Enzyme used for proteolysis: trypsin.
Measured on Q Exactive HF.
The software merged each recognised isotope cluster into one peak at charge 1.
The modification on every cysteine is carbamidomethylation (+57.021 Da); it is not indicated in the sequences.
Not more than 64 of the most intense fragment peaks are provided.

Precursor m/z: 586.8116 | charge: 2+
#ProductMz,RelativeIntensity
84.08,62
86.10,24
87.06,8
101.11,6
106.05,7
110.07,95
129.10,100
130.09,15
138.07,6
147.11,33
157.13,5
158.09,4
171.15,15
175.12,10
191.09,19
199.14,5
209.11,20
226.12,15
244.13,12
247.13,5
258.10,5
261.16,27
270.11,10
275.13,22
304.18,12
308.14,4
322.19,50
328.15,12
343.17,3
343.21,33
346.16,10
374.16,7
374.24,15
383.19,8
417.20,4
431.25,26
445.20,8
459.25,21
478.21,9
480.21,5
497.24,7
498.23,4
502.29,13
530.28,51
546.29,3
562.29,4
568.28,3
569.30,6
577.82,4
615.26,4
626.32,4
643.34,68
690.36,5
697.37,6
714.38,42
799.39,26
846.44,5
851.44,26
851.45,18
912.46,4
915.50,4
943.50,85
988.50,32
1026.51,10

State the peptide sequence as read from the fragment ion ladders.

The precursor ion at m/z 586.8116 carries charge 2+, so its neutral mass is 1171.609 Da.

y series | from C-terminus | start H2O + H+ (19.018):
y1 147.11: +128.09 = K
y2 261.16: +114.05 = N
y3 374.24: +113.08 = L/I
y5 546.29: +172.05 = a gap (could be D + G, in either order)
y6 643.34: +97.05 = P
y7 714.38: +71.04 = A
y8 851.44: +137.06 = H
y9 988.50: +137.06 = H
From the end of the y ladder to the whole peptide (MH+): 184.12 = a gap (could be A + L/I, in either order)

b ions: N-terminus first, starting mass one proton (1.007):
b 322.19: +321.18 = an unread stretch
b 459.25: +137.06 = H
b 530.28: +71.03 = A
b 799.39: +269.11 = an unread stretch
b 912.46: +113.07 = L/I
b 1026.51: +114.05 = N
Difference between MH+ less water and the last b ion: 128.10 = K

Putting the steps together: [gap 184.12]HHAP[gap 172.05]LNK. This is not a full sequence. Read L as L or I.

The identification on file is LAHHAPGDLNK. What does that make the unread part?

LA accounts for the 184.12 gap (calc. 184.121).
GD accounts for the 172.05 gap (calc. 172.048).
The peptide's calculated mass is 1171.610 Da.

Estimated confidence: 99%
Assignments: y1-18 at 129.10, imm. H at 110.07, y6 at 643.34, imm. K-17 at 84.08, b5 at 530.28, b3 at 322.19, y7 at 714.38, y1 at 147.11, y9 at 988.50, y2 at 261.16, b8 at 799.39, a4 at 431.25, y8 at 851.44, imm. L/I at 86.10, int HH at 275.13, b4 at 459.25, int AH at 209.11, y1-17 at 130.09, int APG at 226.12, y3 at 374.24, a5 at 502.29, y2-17 at 244.13, b3-18 at 304.18, int AHH at 346.16, b10 at 1026.51, int PGD at 270.11, int PGDL at 383.19, imm. N at 87.06, int PGDLN at 497.24, imm. K at 101.11, int HH-28 at 247.13, a2 at 157.13, b9 at 912.46, y6-17 at 626.32, int AHHA at 417.20, y5 at 546.29